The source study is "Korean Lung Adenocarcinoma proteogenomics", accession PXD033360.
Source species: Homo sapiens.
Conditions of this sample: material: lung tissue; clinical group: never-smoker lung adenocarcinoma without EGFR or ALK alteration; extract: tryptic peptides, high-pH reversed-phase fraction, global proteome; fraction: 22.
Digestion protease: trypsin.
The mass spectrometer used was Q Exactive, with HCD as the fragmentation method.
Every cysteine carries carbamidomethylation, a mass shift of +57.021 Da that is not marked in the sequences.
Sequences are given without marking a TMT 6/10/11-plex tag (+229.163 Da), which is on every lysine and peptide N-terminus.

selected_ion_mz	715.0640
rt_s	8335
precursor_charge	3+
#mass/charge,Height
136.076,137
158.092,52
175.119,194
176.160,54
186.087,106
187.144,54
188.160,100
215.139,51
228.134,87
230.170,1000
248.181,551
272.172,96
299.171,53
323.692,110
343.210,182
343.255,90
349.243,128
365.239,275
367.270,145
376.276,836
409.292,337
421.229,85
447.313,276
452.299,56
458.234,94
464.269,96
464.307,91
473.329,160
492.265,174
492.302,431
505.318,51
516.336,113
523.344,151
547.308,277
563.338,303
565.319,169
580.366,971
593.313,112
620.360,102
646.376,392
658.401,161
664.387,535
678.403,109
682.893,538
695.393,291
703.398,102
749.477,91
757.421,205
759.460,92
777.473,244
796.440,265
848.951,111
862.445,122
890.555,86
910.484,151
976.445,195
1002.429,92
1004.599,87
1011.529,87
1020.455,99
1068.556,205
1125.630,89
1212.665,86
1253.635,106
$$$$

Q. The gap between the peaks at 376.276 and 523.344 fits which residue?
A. Spacing 147.068 -> phenylalanine (F), residue mass 147.068.

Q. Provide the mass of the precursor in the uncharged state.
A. 2142.170 Da, i.e. (m/z − 1.00728) × 3.

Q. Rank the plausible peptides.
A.
  VYATILNAGTNTDGFK (confidence 0.99)

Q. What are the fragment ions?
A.
- y1, 376.276
- y2, 523.344
- y3, 580.366
- y4, 695.393
- y5, 796.440
- y6, 910.484
- y7, 1011.529
- y8, 1068.556
- y10, 1253.635
- b2, 492.302
- b3, 563.338
- b4, 664.387
- b5, 777.473
- b6, 890.555
- b7, 1004.599
- b4-H2O, 646.376
- b5-H2O, 759.460
- a2, 464.307
- a5, 749.477
- NA-CO internal, 158.092
- NA internal, 186.087
- TI-CO internal, 187.144
- TI internal, 215.139
- LN internal, 228.134
- LNA internal, 299.171
- immonium Y, 136.076
- tag ion, 230.170

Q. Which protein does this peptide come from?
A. Fatty acid synthase (FASN, P49327), residues 242 to 257.

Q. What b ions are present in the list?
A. b2, b3, b4, b5, b6 and b7.

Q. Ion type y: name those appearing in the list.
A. y1, y2, y3, y4, y5, y6, y7, y8 and y10.